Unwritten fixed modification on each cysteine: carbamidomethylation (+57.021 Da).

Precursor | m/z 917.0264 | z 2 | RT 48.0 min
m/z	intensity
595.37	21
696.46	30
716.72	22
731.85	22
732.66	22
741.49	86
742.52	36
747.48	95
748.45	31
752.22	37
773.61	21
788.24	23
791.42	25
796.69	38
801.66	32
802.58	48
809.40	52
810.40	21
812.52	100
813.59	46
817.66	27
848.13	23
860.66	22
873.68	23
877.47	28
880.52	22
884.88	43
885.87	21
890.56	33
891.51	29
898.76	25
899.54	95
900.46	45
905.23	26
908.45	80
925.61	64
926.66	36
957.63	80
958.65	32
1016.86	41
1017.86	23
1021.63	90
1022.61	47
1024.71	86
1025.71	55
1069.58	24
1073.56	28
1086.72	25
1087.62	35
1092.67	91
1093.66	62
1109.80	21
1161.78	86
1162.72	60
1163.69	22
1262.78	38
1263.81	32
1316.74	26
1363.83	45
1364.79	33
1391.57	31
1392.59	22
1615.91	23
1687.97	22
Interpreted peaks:
mz,ion
741.49,y7
812.52,y8
925.61,y9
1024.71,y10
1161.78,y11
1262.78,y12
1363.83,y13
796.69,y15(2+)
860.66,y16(2+)
809.40,b7
1021.63,b9
1092.67,b10
595.37,b11(2+)
716.72,b13(2+)
1615.91,b15
791.42,b7-18
890.56,b8-18
880.52,a8
742.52,y7 isotope
810.40,b7 isotope
813.59,y8 isotope
926.66,y9 isotope
1022.61,b9 isotope
1025.71,y10 isotope
1093.66,b10 isotope
1162.72,y11 isotope
1263.81,y12 isotope
1364.79,y13 isotope
Proposed peptide: LQEVTTHVIAPIEALAK (confidence 99%)
Molecular formula: C83H141N21O25 | Explained intensity: 52%

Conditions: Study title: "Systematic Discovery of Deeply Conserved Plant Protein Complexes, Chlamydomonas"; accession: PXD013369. Sample: Chlamydomonas reinhardtii. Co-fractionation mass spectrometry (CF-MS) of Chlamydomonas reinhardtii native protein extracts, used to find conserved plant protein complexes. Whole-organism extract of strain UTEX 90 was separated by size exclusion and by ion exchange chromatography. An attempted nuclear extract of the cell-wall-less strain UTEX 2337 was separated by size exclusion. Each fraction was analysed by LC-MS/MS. Conditions of this sample: run type: fraction series; material: whole cells; fraction: 50. The protein sample was treated with trypsin for digestion. Peptide fragmentation: CID. Fragments were measured at unit resolution, so match them within 0.5 m/z.